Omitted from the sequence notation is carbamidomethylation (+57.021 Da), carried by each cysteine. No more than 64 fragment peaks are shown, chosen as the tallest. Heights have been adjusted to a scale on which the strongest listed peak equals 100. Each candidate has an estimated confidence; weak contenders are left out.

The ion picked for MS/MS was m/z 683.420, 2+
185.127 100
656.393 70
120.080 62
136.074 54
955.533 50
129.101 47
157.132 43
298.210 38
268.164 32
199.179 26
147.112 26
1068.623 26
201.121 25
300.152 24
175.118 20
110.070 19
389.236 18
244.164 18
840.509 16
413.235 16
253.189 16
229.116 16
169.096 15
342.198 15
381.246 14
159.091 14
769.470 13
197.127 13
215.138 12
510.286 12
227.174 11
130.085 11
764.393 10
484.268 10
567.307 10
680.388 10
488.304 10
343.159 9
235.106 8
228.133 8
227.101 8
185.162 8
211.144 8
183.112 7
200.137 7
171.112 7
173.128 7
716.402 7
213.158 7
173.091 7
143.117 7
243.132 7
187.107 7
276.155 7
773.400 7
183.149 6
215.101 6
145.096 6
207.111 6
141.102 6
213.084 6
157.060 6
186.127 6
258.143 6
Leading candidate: LALLDALPAVIEK, confident, 99%
Mods: none
Molecular formula: C64H112N14O18
Theoretical neutral mass: 1364.8279 Da
Explained intensity: 52%
Cleavages seen: 10 of 12
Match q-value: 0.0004
Measured neutral mass: 1364.825 Da
Residues whose order the peaks leave open: L1-A2, P8-A9
Fragment annotation: {"147.112": "y1", "276.155": "y2", "389.236": "y3", "488.304": "y4", "656.393": "y6", "769.470": "y7", "840.509": "y8", "955.533": "y9", "1068.623": "y10", "185.127": "b2", "298.210": "b3", "129.101": "y1-H2O", "130.085": "y1-NH3", "258.143": "y2-H2O", "157.132": "a2", "268.164": "internal PAV", "300.152": "internal LDA", "342.198": "internal LLD", "381.246": "internal LPAV", "413.235": "internal ALLD", "510.286": "internal PAVIE"}

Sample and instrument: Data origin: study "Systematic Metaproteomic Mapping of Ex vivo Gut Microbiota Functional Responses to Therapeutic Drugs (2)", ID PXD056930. Recorded for this sample: organism: human gut metagenome; material: feces (ex vivo cultured gut microbiota). Proteins were cut into peptides with trypsin. Data were collected with HCD fragmentation on Orbitrap Exploris 480.